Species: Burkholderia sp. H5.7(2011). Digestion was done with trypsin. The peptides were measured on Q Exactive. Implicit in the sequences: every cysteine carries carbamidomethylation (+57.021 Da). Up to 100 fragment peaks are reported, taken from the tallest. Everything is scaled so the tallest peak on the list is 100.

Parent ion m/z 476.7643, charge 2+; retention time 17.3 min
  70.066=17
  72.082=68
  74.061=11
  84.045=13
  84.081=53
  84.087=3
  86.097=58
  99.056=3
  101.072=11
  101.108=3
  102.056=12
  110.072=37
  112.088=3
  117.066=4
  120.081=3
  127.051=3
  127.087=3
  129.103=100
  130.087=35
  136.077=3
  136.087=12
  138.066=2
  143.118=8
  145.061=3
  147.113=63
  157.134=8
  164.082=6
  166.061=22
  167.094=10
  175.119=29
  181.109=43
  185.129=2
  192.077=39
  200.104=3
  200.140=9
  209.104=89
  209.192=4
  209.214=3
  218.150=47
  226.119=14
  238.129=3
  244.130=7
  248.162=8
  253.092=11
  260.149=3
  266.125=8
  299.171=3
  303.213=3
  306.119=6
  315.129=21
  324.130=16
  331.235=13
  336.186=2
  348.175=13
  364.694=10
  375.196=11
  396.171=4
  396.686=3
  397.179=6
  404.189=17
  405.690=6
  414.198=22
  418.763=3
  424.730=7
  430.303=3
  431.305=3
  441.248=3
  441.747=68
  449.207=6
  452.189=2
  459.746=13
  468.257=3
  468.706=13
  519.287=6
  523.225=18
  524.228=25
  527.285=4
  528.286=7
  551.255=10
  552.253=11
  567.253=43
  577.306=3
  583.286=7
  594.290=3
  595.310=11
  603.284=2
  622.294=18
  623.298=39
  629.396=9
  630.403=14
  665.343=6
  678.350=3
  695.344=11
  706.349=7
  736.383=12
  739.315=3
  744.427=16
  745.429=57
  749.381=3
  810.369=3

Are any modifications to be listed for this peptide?
No.

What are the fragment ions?
147.113 (y1), 218.150 (y2), 331.235 (y3), 430.303 (y4), 629.396 (y6), 744.427 (y7), 441.248 (y8(2+)), 209.104 (b2), 324.130 (b3), 523.225 (b5), 622.294 (b6), 129.103 (y1-H2O), 130.087 (y1-NH3), 200.140 (y2-H2O), 306.119 (b3-H2O), 181.109 (a2), 468.257 (parent-NH3(2+)), 299.171 (int. AQV), 315.129 (int. DAQ), 414.198 (int. DAQV), 452.189 (int. HDAQ), 72.082 (Imm-V), 84.045 (Imm-Q-NH3), 84.081 (Imm-K-NH3), 86.097 (Imm-L/I), 101.072 (Imm-Q), 101.108 (Imm-K), 110.072 (Imm-H)

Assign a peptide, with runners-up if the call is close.
AHDAQVIAK 0.99

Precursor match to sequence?
The m/z should be 476.7642 in theory, so the error is +0.3 ppm.

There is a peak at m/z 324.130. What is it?
Ion b3 is the peak at m/z 324.130: the first 3 residues (AHD), charge 1+.